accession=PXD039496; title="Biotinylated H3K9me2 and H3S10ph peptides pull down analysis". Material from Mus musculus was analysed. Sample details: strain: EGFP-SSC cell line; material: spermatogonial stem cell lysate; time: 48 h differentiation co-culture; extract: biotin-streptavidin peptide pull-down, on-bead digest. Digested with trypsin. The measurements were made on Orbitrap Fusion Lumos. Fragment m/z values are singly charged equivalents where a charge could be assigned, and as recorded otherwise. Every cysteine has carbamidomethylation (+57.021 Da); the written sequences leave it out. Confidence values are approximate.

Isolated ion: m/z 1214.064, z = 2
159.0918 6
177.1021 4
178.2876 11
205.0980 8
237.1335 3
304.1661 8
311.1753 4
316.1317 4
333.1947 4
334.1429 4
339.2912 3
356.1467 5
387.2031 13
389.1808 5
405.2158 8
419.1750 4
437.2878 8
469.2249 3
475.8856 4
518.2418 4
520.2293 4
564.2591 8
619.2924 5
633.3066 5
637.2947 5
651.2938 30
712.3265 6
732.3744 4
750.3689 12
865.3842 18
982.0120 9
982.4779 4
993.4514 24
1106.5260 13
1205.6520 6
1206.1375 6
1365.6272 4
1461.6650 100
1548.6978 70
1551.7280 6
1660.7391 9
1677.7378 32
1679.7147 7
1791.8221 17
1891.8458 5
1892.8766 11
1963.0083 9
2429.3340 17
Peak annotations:
333.1947 → y2
564.2591 → y4
651.2938 → y5
750.3689 → y6
865.3842 → y7
993.4514 → y8
1106.5260 → y9
1461.6650 → y12
1548.6978 → y13
1891.8458 → y16
205.0980 → b2
304.1661 → b3
405.2158 → b4
637.2947 → b6
1677.7378 → b15
387.2031 → b4-H2O
518.2418 → b5-H2O
619.2924 → b6-H2O
732.3744 → b7-H2O
1660.7391 → b15-NH3
177.1021 → a2
316.1317 → internal TMT-H2O
334.1429 → internal TMT
356.1467 → internal PEE
469.2249 → internal PEEI
159.0918 → W immonium
Possible sequences:
* GFVTMTLESPEEIQDVSCAWK	0.99
Formula: C106H163N25O36S2
Calculated mass: 2426.1134 Da
Intensity explained: 72%
Bond coverage: 14 of 20
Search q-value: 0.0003
Source protein: ATP-dependent RNA helicase DDX50 (Ddx50, Q99MJ9)
Protein positions: 583-603
Observed mass: 2426.113 Da
Stretches of unproven order: G1-F2, L7-E8, P10-E12, C18-A19, W20-K21